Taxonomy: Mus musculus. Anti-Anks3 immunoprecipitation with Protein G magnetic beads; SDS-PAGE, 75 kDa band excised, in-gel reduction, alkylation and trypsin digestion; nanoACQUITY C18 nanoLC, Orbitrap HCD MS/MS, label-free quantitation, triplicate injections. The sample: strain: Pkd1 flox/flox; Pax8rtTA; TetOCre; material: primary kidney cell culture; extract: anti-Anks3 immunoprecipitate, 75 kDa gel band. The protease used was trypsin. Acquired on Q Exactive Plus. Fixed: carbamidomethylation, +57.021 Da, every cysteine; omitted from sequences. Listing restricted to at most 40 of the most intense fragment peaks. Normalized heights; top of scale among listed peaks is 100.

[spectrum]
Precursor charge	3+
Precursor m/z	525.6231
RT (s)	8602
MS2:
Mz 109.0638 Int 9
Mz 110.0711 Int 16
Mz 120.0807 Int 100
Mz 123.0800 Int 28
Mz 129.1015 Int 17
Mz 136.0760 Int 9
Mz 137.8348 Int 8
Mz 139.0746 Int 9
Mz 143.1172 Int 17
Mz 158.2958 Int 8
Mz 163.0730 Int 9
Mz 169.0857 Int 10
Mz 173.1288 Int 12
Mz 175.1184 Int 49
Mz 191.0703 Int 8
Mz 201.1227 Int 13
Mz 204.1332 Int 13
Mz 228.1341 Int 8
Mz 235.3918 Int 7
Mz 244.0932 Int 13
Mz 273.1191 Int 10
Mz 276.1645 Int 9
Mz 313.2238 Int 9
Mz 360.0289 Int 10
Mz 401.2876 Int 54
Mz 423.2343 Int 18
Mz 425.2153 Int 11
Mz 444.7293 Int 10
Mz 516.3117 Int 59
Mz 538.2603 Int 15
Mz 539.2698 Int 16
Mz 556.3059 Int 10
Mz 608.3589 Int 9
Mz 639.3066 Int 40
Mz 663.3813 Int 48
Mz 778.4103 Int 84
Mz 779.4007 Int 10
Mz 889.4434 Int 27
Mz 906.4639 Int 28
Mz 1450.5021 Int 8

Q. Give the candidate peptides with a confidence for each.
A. ISQGLGLQDFDLIR
Confidence in the match: confident, 99%

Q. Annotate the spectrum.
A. 120.0807 [F immonium], 173.1288 [a2], 175.1184 [y1], 201.1227 [b2], 228.1341 [int. GLG], 244.0932 [int. QD], 273.1191 [int. SQG], 401.2876 [y3], 444.7293 [y7-H2O 2+], 516.3117 [y4], 556.3059 [b6], 663.3813 [y5], 778.4103 [y6], 889.4434 [y7-NH3], 906.4639 [y7]